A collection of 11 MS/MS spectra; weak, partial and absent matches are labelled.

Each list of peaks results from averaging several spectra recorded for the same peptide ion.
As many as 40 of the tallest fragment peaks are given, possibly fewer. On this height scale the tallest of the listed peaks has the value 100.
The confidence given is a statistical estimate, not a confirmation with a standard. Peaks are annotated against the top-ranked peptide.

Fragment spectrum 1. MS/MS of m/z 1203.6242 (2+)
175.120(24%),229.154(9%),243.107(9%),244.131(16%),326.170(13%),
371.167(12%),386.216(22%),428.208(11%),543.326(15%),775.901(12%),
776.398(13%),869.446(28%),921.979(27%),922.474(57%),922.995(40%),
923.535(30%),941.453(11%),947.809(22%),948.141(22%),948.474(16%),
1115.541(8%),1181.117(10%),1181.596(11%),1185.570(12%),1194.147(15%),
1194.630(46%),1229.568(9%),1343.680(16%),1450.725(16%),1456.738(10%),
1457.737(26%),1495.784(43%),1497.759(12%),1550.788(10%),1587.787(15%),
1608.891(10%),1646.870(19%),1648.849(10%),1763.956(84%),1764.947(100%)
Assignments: y1 +R at 175.120 | y12 at 1456.738 | b2 +NQ at 243.107 | b3 +Q at 371.167 | y13-H2O at 1495.784 | y14-H2O at 1608.891 | precursor-H2O²⁺ at 1194.630
Call: NQQVFYIGTN(deam)QPEVLTEIRR, 35%; alternatively N(deam)QQVFYIGTNQPEVLTEIRR, 20%; alternatively another sequence or form, 45%
Positional isomers that this scan does not fully resolve.

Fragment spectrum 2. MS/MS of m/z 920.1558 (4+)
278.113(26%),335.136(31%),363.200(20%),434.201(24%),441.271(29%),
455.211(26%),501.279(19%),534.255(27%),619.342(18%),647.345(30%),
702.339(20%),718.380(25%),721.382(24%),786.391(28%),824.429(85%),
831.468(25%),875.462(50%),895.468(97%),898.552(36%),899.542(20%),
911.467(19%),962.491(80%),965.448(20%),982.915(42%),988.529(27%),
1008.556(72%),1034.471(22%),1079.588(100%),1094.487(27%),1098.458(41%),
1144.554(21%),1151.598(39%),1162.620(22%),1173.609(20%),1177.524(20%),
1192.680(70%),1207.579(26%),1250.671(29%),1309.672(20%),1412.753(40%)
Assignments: y9 at 1098.458 | y17²⁺ at 982.915 | b5 at 534.255 | y9-CH4SO at 1034.471
Call: N(deam)YGVVYDVTSWTDVLPEFGGDTYGSDNFM(ox)QQR, 60%; alternatively another sequence or form, 40%

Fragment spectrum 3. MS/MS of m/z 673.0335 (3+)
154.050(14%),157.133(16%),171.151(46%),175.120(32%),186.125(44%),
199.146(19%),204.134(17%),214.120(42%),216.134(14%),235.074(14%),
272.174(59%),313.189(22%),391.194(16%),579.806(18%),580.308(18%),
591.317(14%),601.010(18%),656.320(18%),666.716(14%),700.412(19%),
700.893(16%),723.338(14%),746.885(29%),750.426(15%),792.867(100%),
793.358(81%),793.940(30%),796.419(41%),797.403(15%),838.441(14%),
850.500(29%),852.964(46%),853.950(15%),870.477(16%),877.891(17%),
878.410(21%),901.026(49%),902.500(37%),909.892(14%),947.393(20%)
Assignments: y13²⁺ at 746.885 | y14²⁺ +V at 796.419 | y15²⁺ +L at 852.964 | y16²⁺ +V at 902.500 | b2 +NV at 214.120 | b3 +V at 313.189 | a2 at 186.125
Call: NVVLVMTTNAGVRETERK, 90%
Elemental formula: C84H149N27O28S; Share of listed intensity explained: 24%; Bonds covered: 4 of 17; Protein match: ATP-dependent Clp protease ATP-binding subunit ClpA (clpA, P0ABH9)

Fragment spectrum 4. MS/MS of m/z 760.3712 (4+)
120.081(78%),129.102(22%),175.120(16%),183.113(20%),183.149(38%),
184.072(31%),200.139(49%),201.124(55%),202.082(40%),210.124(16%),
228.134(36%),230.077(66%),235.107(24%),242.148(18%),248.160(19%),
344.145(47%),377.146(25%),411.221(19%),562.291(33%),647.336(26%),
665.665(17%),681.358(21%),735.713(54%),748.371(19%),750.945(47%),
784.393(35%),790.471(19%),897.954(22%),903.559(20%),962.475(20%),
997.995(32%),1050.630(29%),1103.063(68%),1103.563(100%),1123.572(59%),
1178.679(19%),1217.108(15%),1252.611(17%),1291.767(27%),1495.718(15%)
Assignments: y1 +R at 175.120 | y5 at 647.336 | y6 +H at 784.393 | y9 +PEL at 1123.572 | y9²⁺ at 562.291 | y10 +E at 1252.611 | y12²⁺ +DK at 748.371 | y14²⁺ +WL at 897.954 | y15²⁺ +E at 962.475 | y16²⁺ +A at 997.995 | y16³⁺ at 665.665 | y18²⁺ +PI at 1103.063 | y18³⁺ at 735.713 | y20²⁺ +DL at 1217.108 | int DLD at 344.145 | int PIAE at 411.221 | F immonium at 120.081 | y18²⁺ iso1 at 1103.563
Call: N(deam)DFDLDLPIAEWLDKEPELHEETLR, 90%
Elemental formula: C136H204N32O47; Share of listed intensity explained: 51%; Bonds covered: 11 of 24; Protein match: Protein translocase subunit SecA (secA, P10408)

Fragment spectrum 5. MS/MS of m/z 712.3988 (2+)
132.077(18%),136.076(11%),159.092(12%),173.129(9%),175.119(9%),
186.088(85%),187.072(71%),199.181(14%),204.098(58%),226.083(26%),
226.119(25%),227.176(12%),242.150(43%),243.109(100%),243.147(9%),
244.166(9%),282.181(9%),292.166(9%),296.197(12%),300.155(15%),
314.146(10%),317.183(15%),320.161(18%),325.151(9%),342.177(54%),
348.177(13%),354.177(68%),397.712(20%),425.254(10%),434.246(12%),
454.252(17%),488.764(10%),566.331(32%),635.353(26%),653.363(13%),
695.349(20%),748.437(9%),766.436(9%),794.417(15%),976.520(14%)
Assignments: y2 +QG at 204.098 | y3 +L at 317.183 | b2 +NQ at 243.109 | b3 +V at 342.177 | b6 +PQQ at 695.349 | b7 +V at 794.417 | y2-H2O at 186.088 | y2-NH3 at 187.072 | y3-NH3 at 300.155 | b2-NH3 at 226.083 | b3-NH3 at 325.151 | b9-H2O at 976.520 | int LL-CO at 199.181 | int PQ at 226.119 | int LL at 227.176 | int LQ at 242.150 | int PQQ at 354.177 | int PQQVL at 566.331 | int PQQVLS at 653.363
Call: NQVPQQVLSLLQG, 99%
Elemental formula: C62H106N18O20; Share of listed intensity explained: 73%; Bonds covered: 6 of 12; Protein match: Flagellin (fliC, P04949)

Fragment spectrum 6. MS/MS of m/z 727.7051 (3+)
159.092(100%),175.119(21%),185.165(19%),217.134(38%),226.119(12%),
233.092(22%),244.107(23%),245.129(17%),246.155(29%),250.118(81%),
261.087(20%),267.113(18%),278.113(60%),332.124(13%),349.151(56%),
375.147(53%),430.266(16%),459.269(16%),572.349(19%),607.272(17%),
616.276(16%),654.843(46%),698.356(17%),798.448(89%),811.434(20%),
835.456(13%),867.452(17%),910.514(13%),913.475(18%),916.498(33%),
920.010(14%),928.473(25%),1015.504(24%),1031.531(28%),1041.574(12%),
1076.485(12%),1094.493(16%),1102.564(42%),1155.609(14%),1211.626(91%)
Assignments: y1 +R at 175.119 | y2 +A at 246.155 | y5 +AAA at 459.269 | y6 +L at 572.349 | y8 +PE at 798.448 | y9 +D at 913.475 | y10 +K at 1041.574 | y16²⁺ at 867.452 | b2 +NY at 278.113 | b3 +A at 349.151 | y16-CH4SO²⁺ at 835.456 | b2-NH3 at 261.087 | b3-NH3 at 332.124 | a2 at 250.118
Call: NYAVGM(ox)LFLN(deam)KDPELAAAAR, 99%
Elemental formula: C97H153N25O30S; Share of listed intensity explained: 38%; Bonds covered: 10 of 19; Protein match: Glutamate synthase [NADPH] large chain (gltB, P09831)

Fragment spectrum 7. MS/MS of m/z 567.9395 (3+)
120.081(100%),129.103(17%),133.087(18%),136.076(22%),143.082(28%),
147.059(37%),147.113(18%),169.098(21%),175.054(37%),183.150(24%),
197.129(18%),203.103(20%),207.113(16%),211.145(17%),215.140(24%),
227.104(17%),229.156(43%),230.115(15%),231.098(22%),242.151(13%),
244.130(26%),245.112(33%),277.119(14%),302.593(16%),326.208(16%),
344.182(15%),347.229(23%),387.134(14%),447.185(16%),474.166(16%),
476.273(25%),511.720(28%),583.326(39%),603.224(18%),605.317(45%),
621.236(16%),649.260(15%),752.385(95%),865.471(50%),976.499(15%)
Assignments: y1 +K at 147.113 | y3 +SL at 347.229 | y4 +E at 476.273 | y5 +E at 605.317 | y6 +F at 752.385 | y7 +L at 865.471 | y1-H2O at 129.103 | y8-NH3 at 976.499 | F immonium at 120.081
Call: (ac)-MTESFAQLFEESLK, 90%
Elemental formula: C76H116N16O26S; Share of listed intensity explained: 37%; Bonds covered: 6 of 13; Protein match: Small ribosomal subunit protein bS1 (rpsA, P0AG67)

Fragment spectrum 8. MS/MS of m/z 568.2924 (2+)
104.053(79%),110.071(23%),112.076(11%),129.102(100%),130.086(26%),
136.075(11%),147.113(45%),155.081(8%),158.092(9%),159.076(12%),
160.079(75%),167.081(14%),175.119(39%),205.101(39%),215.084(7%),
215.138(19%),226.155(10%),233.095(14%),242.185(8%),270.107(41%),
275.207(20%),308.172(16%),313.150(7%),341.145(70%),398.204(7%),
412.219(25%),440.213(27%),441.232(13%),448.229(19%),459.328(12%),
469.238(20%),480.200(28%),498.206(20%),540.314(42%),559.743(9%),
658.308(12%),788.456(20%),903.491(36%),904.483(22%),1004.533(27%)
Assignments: y1 +K at 147.113 | y2 +K at 275.207 | y4 +AL at 459.328 | y7 +NNT at 788.456 | y8 +D at 903.491 | y9 +T at 1004.533 | b2 +MT at 233.095 | y1-H2O at 129.102 | y1-NH3 at 130.086 | b2-H2O at 215.084 | a2 at 205.101 | M immonium at 104.053 | y8 iso1 at 904.483
Call: MTDNNTALKK, 99%
Elemental formula: C46H82N14O17S; Share of listed intensity explained: 43%; Bonds covered: 6 of 9; Protein match: Ferric uptake regulation protein (fur, P0A9A9)

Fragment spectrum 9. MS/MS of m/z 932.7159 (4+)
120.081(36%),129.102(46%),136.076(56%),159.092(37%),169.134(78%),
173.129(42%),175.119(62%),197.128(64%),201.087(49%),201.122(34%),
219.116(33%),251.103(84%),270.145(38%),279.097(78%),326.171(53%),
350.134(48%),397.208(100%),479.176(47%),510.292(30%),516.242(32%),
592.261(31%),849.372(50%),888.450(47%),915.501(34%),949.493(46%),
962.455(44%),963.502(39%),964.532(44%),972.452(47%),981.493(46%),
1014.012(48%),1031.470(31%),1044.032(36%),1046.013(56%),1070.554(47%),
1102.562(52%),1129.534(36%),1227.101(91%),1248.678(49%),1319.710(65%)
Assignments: y1 +R at 175.119 | y15²⁺ at 888.450 | y17²⁺ +SV at 981.493 | y18²⁺ +E at 1046.013 | y19²⁺ +L at 1102.562 | y17-CH4SO²⁺ at 949.493 | y18-CH4SO²⁺ at 1014.012 | y19-CH4SO²⁺ at 1070.554 | int DYA at 350.134 | int DYAE at 479.176 | Y immonium at 136.076
Call: PGGNKPEPRDYAELLESVADRPDAEM(ox)LQTMLLR, 35%; alternatively PGGNKPEPRDYAELLESVADRPDAEMLQTM(ox)LLR, 20%; alternatively another sequence or form, 45%
Positional isomers that this scan does not fully resolve.

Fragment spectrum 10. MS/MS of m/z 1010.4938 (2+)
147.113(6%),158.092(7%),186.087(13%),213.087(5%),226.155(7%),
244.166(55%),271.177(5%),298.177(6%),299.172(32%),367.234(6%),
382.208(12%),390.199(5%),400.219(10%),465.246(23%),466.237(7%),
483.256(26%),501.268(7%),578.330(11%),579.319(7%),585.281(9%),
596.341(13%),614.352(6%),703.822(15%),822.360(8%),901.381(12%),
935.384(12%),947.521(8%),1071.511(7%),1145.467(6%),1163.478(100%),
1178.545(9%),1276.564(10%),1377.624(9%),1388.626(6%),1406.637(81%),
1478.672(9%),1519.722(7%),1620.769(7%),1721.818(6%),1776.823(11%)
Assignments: y8 at 822.360 | y13 at 1178.545 | y15 +PM at 1406.637 | y15²⁺ at 703.822 | y16 +L at 1519.722 | y17 +T at 1620.769 | y18 +T at 1721.818 | b2 +NA at 186.087 | b3 +L at 299.172 | b4 +T at 400.219 | b5 +T at 501.268 | b6 +L at 614.352 | y15-H2O at 1388.626 | b4-H2O at 382.208 | b5-H2O at 483.256 | b6-H2O at 596.341 | a2 at 158.092 | a3 at 271.177 | int DP at 213.087 | int PK at 226.155
Call: NALTTLPMGGGKGGSDFDPKG, 90%
Elemental formula: C86H138N24O30S; Share of listed intensity explained: 47%; Bonds covered: 7 of 20; Protein match: NADP-specific glutamate dehydrogenase (gdhA, P00370)

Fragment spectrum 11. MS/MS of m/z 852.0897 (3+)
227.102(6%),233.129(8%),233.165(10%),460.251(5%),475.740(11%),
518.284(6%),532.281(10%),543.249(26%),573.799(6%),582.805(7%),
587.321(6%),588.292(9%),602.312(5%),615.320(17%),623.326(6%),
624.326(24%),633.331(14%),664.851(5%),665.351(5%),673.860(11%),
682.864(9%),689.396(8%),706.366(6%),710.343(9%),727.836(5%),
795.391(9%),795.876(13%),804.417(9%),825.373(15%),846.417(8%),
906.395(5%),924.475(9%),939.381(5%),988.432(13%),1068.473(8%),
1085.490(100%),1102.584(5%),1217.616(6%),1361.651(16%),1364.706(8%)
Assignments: y6 at 689.396 | y7 +N(deam) at 804.417 | y10 +GQI at 1102.584 | b7 at 924.475 | b9²⁺ +HN at 588.292 | precursor-NH3³⁺ at 846.417
Call: NQRPELWHNYNGQIN(deam)KGESIR, 85%; alternatively another sequence or form, 15%
Elemental formula: C110H168N36O35; Share of listed intensity explained: 10%; Bonds covered: 5 of 20; Protein match: Sulfate adenylyltransferase subunit 2 (cysD, P21156)

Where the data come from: Taxon: Escherichia coli. Dissociation method: HCD.